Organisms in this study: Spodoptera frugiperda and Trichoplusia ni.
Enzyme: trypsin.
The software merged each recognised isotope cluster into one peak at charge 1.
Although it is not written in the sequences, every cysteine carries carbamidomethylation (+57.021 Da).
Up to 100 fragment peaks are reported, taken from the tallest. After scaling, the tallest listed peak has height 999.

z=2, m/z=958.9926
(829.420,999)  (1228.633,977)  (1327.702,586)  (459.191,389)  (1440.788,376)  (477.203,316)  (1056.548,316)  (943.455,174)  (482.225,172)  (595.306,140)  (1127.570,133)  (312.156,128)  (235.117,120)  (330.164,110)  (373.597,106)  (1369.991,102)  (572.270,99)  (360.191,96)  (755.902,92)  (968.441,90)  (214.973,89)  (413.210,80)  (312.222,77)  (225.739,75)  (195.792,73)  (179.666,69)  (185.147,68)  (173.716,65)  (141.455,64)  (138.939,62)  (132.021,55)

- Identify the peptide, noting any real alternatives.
  ESLM[Oxidation]LVTALNPHIGYDK - 0.99

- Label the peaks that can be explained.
  235.117 -> internal-PH; 312.156 -> b3-H2O; 330.164 -> b3; 459.191 -> b4-H2O; 477.203 -> b4; 482.225 -> y4; 572.270 -> b5-H2O; 595.306 -> y5; 829.420 -> y7; 943.455 -> y8; 1056.548 -> y9; 1228.633 -> y11; 1327.702 -> y12; 1440.788 -> y13

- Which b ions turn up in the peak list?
  b3 and b4.

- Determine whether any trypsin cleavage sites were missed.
  Missed cleavages: none.